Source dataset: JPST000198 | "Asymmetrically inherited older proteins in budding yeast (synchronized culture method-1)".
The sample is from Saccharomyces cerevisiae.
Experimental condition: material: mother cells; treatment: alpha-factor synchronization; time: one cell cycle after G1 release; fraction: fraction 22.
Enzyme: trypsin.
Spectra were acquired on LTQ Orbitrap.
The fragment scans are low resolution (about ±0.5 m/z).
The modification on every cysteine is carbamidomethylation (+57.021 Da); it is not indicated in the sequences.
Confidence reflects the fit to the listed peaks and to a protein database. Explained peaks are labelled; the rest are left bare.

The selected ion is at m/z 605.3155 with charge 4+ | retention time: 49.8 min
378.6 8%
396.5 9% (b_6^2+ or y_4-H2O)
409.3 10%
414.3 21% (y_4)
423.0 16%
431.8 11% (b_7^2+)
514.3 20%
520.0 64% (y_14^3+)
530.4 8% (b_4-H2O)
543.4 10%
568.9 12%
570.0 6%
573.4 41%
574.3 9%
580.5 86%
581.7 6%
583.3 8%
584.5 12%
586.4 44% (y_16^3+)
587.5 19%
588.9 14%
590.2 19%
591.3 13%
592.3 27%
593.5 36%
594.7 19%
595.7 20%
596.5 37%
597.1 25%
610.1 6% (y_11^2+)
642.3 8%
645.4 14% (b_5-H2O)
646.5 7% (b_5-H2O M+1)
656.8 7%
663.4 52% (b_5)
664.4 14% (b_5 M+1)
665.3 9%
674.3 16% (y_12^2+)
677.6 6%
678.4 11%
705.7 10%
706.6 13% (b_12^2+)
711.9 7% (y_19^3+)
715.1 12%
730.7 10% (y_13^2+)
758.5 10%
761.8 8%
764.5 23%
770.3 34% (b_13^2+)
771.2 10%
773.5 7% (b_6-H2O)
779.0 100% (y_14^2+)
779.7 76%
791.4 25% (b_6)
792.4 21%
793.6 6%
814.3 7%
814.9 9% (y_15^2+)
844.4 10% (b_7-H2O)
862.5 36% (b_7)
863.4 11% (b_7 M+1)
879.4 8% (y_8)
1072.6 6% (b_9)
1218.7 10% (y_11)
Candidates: {"ERDFDQAPLKPNQSSYKPIGK": "99%"}
Precursor error: -0.4 ppm | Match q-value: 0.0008 | Stretches of unproven order: E1-R2, D3-D5, P11-N12, S14-K17, P18-K21